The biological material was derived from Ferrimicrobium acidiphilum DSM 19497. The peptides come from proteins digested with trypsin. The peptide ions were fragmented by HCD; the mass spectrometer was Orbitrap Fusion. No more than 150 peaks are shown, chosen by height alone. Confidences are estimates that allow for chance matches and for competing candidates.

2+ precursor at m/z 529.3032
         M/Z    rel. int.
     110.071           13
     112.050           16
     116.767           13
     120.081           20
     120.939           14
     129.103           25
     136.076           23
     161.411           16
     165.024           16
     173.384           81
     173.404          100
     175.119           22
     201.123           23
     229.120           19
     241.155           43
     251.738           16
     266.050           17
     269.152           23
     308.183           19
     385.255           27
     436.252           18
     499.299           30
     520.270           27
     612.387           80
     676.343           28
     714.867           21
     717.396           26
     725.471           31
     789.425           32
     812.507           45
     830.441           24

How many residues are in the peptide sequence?
Peptide length = 10 residues.

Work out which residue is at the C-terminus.
R = arginine.

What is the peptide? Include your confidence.
SGTSLLNPLR
Reliability: 99%

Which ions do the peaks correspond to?
175.119 [y1] | 385.255 [y3] | 499.299 [y4] | 612.387 [y5] | 725.471 [y6] | 812.507 [y7]

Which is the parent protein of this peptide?
Putative peptidase (FEAC_01050, A0A0D8FXW7), residues 131 to 140.

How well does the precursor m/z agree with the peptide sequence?
With a calculated m/z of 529.3037, the error comes to -0.9 ppm.